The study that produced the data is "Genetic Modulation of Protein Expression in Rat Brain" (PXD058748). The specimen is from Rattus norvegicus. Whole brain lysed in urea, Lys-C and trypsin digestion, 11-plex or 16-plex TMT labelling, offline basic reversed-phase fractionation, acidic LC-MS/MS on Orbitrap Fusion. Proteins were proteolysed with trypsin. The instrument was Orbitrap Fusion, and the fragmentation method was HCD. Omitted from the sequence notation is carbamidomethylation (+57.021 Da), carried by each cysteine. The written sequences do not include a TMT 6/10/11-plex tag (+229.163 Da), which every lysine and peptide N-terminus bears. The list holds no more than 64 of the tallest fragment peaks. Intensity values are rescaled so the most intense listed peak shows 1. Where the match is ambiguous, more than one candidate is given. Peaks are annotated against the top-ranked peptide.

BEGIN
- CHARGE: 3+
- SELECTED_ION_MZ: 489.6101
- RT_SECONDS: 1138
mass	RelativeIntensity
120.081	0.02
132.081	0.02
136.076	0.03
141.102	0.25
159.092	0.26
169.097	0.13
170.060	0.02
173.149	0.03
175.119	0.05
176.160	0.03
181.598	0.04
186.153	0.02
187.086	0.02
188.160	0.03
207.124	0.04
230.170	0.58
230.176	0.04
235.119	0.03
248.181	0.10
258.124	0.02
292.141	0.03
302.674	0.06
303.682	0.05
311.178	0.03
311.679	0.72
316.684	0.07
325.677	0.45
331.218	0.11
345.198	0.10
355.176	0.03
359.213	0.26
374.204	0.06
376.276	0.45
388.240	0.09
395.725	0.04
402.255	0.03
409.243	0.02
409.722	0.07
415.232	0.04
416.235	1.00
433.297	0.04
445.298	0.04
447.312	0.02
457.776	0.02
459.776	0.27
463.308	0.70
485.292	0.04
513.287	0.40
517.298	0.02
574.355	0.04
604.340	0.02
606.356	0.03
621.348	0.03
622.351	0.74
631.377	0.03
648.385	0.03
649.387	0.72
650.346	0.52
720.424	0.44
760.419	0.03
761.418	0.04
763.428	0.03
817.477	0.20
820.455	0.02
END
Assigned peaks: 141.102 is PA-CO internal, 159.092 is imm(W), 169.097 is PA internal, 207.124 is PH-CO internal, 230.170 is tag ion, 235.119 is PH internal, 258.124 is AW internal, 292.141 is GPH internal, 316.684 is y3-NH3^2+, 325.677 is b4^2+, 331.218 is a1, 355.176 is PAW internal, 359.213 is b1, 374.204 is b5^2+, 376.276 is y1, 388.240 is a2, 409.243 is y5^2+, 409.722 is b6^2+, 416.235 is b2, 445.298 is y2-H2O, 463.308 is y2, 485.292 is a3, 513.287 is b3, 517.298 is y7-H2O^2+, 622.351 is a4, 631.377 is y3-H2O, 649.387 is y3, 650.346 is b4, 720.424 is y4, 817.477 is y5
Best candidate: EGPHPAWSK
Certainty: confident, 99%
Mods: only the fixed ones
Molecular formula: C62[13C]8H105N15[15N]2O17
Monoisotopic mass: 1465.8083 Da
Precursor error: +0.1 ppm
Matched intensity: 78%
Bond coverage: 8 of 8
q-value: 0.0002
Taxon: Rattus norvegicus